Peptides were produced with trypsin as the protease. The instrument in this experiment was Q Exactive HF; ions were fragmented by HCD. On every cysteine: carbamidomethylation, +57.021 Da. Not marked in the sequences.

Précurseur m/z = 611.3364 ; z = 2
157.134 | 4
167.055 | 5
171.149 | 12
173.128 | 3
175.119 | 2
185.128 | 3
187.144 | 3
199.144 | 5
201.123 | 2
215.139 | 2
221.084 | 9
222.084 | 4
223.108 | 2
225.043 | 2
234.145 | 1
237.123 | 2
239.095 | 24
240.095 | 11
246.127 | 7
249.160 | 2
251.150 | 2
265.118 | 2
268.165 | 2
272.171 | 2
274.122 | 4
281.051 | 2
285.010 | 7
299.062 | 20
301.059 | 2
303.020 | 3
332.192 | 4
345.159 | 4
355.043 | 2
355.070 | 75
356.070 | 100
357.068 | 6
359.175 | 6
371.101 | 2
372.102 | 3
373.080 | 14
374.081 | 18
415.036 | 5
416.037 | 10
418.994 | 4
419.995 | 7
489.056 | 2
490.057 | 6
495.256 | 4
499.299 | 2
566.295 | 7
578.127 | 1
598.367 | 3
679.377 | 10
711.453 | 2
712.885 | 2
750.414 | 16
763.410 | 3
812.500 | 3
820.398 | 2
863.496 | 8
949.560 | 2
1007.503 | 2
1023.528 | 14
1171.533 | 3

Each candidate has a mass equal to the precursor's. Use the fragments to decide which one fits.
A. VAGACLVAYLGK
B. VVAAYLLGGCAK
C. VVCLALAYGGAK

VVCLALAYGGAK, choice C. Matched b and y fragment ions: 0 for A, 2 for B and 9 for C.

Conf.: 99%
What each peak is: [(171.149, "a2+"), (199.144, "b2+"), (201.123, "y2-NH3+"), (332.192, "y4+"), (359.175, "b3+"), (495.256, "y5+"), (566.295, "y6+"), (679.377, "y7+"), (750.414, "y8+"), (863.496, "y9+"), (1023.528, "y10+")]